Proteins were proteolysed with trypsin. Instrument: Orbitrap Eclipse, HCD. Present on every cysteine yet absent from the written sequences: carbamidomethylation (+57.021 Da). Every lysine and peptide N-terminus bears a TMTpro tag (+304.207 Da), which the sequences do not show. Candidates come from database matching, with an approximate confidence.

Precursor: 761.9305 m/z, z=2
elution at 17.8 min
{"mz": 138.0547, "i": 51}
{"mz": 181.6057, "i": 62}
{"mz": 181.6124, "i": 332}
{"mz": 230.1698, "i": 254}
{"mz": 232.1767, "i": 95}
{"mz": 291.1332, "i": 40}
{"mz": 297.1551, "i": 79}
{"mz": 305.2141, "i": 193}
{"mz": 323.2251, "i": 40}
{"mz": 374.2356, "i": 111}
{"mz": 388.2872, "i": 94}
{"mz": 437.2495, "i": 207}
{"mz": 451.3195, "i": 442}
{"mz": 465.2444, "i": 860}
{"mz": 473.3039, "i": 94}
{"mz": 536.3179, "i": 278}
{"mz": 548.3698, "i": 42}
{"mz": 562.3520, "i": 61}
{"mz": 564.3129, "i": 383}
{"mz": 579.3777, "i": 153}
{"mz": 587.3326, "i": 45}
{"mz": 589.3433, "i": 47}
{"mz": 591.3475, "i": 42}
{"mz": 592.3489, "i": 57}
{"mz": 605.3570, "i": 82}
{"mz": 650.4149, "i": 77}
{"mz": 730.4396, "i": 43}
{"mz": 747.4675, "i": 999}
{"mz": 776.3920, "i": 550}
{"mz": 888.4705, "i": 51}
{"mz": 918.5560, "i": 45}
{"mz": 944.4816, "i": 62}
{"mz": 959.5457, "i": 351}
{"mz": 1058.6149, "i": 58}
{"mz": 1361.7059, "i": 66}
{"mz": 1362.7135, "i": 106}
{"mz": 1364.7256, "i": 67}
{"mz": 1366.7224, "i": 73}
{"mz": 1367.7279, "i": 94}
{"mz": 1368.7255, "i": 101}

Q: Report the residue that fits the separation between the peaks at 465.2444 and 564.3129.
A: The step is 99.0685; valine (V) has residue mass 99.0684 and matches it.

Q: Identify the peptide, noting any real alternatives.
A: {"CVPDPAQK": "confident, 99%"}

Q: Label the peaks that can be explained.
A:
297.1551,int. PAQ
305.2141,whole tag
374.2356,y4(2+)
437.2495,a1
451.3195,y1
465.2444,b1
536.3179,a2
562.3520,y2-17
564.3129,b2
579.3777,y2
650.4149,y3
730.4396,y4-17
747.4675,y4
776.3920,b4
944.4816,b6
959.5457,y6
1058.6149,y7

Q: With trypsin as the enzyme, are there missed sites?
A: There are none.

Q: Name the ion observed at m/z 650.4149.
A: Identity of m/z 650.4149: y3 - the last 3 residues (AQK), charge 1+.

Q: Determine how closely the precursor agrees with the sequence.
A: Since the calculated m/z is 761.9308, the error works out to -0.4 ppm.

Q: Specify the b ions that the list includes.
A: b1, b2, b4 and b6.